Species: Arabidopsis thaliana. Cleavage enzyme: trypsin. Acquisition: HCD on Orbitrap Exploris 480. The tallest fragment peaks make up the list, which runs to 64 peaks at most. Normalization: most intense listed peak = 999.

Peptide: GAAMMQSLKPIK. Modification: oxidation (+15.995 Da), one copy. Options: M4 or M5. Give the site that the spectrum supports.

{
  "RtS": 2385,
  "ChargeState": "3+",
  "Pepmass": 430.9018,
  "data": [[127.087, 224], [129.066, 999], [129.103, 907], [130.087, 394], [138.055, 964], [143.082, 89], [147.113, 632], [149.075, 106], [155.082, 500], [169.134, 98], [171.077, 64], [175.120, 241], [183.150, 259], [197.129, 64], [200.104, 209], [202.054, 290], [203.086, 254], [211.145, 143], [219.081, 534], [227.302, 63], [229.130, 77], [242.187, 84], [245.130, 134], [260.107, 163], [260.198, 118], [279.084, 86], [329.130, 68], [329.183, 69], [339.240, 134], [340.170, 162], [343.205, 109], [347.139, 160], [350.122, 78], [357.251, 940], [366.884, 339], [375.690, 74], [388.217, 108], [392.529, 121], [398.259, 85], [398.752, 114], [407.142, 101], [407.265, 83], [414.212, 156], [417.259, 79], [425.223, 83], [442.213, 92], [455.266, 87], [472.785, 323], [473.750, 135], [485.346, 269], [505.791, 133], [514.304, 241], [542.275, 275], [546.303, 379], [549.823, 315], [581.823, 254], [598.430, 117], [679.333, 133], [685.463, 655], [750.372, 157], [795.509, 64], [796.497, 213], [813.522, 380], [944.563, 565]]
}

The position is M4, as in GAAM[Oxidation]MQSLKPIK. The assignment to M4 agrees with b4 at 347.139, y8^2 at 472.785 and y8 at 944.563, while the assignment to M5 does not.

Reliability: 0.99
Marked peaks: b2 at 129.07; y1-18 at 129.10; y1-17 at 130.09; int. AA at 143.08; y1 at 147.11; int. PI-28 at 183.15; b3 at 200.10; int. PI at 211.15; int. AM[Oxidation] at 219.08; y2-18 at 242.19; int. MQ at 260.11; y2 at 260.20; int. M[Oxidation]M at 279.08; b4-18 at 329.13; int. QSL at 329.18; y3-18 at 339.24; b4 at 347.14; int. AM[Oxidation]M at 350.12; y3 at 357.25; y10^3 at 388.22; y7-18^2 at 398.26; y7-17^2 at 398.75; int. M[Oxidation]MQ at 407.14; y7^2 at 407.27; p-17^3 at 425.22; y8^2 at 472.79; y4 at 485.35; y9-64^2 at 514.30; y9^2 at 546.30; y10-64^2 at 549.82; y10^2 at 581.82; y5 at 598.43; y6 at 685.46; y7-18 at 795.51; y7-17 at 796.50; y7 at 813.52; y8 at 944.56